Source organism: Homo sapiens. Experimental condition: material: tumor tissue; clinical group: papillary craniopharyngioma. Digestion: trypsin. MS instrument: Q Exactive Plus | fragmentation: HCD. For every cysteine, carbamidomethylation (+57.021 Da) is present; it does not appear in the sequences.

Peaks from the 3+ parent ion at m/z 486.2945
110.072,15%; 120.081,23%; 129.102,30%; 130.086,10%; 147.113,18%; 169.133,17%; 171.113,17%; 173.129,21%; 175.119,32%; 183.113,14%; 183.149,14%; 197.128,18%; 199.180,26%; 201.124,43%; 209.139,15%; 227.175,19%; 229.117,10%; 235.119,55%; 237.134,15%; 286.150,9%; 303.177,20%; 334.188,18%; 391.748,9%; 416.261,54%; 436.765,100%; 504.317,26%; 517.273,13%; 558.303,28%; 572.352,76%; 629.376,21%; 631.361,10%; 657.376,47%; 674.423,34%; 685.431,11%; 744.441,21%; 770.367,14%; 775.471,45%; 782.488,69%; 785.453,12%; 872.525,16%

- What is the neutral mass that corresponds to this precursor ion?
  It is 1455.862 Da, since (m/z − 1.00728) × 3 gives that value.

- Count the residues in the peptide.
  Its length is 13 residues.

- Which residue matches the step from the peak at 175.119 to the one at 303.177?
  The match is glutamine (Q): gap 128.058, residue mass 128.059.

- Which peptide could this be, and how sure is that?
  EVLPHVPLGVIQR
Assignment confidence: 99%

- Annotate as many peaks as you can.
  110.07 immonium H | 175.12 y1 | 201.12 a2 | 229.12 b2 | 286.15 y2-NH3 | 303.18 y2 | 334.19 internal PHV | 391.75 y7++ | 416.26 y3 | 558.30 b5-H2O | 572.35 y5 | 657.38 b6-H2O | 685.43 y6 | 782.49 y7

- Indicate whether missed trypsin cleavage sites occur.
  Zero missed sites.

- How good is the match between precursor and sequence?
  From the calculated m/z, 486.2927, an error of +3.8 ppm follows.

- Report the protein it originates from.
  Lipid droplet-regulating VLDL assembly factor AUP1 (AUP1, Q9Y679), residues 306 to 318.